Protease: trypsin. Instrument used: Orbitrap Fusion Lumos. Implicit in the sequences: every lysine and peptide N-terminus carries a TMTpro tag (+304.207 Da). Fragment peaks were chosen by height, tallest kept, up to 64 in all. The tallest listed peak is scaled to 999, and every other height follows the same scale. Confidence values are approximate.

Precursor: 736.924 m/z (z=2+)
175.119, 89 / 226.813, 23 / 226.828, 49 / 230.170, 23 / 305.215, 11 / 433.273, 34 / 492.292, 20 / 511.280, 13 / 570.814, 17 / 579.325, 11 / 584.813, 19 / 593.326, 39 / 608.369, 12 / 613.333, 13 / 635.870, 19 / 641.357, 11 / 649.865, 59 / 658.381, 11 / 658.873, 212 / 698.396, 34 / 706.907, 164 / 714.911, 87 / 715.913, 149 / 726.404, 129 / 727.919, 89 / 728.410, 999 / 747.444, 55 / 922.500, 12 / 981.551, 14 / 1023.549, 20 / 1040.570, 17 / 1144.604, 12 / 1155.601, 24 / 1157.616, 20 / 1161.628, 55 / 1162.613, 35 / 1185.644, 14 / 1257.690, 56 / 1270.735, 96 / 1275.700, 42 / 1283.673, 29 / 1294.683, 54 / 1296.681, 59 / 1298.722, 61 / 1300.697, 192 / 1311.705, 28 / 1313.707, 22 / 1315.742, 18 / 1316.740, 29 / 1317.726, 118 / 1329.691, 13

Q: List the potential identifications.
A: QTGRPHGFLR (confidence 99%)

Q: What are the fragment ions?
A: precursor-NH3++ = 728.410, y6 = 726.404, a9 = 1270.735, precursor-H2O++ = 727.919, y1 = 175.119, b9 = 1298.722, b9++ = 649.865, b4 = 747.444, b8++ = 593.326, b1 = 433.273, y9-NH3 = 1023.549, y4 = 492.292, b8-NH3++ = 584.813, y9 = 1040.570, b6 = 981.551, b8 = 1185.644, b7-NH3++ = 511.280, y8-NH3 = 922.500, b9-NH3++ = 641.357, intact tag = 305.215

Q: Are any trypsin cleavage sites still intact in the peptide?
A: None were missed.

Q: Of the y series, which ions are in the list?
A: y1, y4, y6 and y9.